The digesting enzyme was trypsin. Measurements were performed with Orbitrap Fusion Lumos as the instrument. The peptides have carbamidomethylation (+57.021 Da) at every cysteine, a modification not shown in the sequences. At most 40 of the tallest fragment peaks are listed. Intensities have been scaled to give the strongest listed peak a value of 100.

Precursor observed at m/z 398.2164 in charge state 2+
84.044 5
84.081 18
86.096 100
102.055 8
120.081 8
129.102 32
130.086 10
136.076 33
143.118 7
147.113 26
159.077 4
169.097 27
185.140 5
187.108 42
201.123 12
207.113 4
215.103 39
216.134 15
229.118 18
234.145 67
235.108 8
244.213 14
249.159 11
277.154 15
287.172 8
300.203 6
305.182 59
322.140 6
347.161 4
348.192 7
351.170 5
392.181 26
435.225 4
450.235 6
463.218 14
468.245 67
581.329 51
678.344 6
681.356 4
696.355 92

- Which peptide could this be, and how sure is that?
  VDIYASK (prob. 0.99)

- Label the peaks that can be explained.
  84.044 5 ?
84.081 18 imm(K-NH3)
86.096 100 imm(L/I)
102.055 8 ?
120.081 8 ?
129.102 32 y1-H2O
130.086 10 y1-NH3
136.076 33 imm(Y)
143.118 7 ?
147.113 26 y1
159.077 4 int AS
169.097 27 ?
185.140 5 ?
187.108 42 a2
201.123 12 int DI-CO
207.113 4 int YA-CO
215.103 39 b2
216.134 15 y2-H2O
229.118 18 int DI
234.145 67 y2
235.108 8 int YA
244.213 14 ?
249.159 11 int IY-CO
277.154 15 int IY
287.172 8 y3-H2O
300.203 6 ?
305.182 59 y3
322.140 6 int YAS
347.161 4 ?
348.192 7 int IYA
351.170 5 ?
392.181 26 int DIY
435.225 4 int IYAS
450.235 6 y4-H2O
463.218 14 int DIYA
468.245 67 y4
581.329 51 y5
678.344 6 y6-H2O
681.356 4 ?
696.355 92 y6

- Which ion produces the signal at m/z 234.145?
  Ion: y2. m/z: 234.145. Corresponds to the last 2 residues (SK), charge 1+.

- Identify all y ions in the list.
  y1, y2, y3, y4, y5 and y6.

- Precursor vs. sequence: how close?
  Since the calculated m/z is 398.2160, the error works out to +1.0 ppm.